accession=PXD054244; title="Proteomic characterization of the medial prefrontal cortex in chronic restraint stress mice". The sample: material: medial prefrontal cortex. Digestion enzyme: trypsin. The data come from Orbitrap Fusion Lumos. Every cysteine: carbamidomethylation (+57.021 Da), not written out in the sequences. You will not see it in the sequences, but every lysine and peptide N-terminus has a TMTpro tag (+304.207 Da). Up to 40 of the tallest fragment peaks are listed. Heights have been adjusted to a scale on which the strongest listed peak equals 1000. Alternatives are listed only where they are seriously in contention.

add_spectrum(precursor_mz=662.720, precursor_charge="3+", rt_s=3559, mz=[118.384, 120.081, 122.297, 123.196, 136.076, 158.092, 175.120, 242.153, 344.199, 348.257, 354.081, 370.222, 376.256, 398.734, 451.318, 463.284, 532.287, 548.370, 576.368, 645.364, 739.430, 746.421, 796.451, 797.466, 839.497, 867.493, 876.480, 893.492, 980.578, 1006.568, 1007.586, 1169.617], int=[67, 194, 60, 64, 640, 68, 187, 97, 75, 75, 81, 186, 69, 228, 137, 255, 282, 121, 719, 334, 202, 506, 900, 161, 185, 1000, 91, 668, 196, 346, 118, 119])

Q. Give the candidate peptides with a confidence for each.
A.
* ASLYGAILFTLQQTR, confident

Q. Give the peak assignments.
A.
* 120.08 = immonium F
* 136.08 = immonium Y
* 158.09 = y1-17
* 175.12 = y1
* 242.15 = internal LQ
* 348.26 = a1
* 376.26 = b1
* 463.28 = b2
* 532.29 = y4
* 548.37 = a3
* 576.37 = b3
* 645.36 = y5
* 739.43 = b4
* 746.42 = y6
* 796.45 = b5
* 839.50 = a6
* 867.49 = b6
* 893.49 = y7
* 980.58 = b7
* 1006.57 = y8

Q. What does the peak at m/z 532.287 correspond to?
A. mz=532.287; ion=y4; description=the last 4 residues (QQTR), charge 1+

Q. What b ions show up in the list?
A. b1, b2, b3, b4, b5, b6 and b7.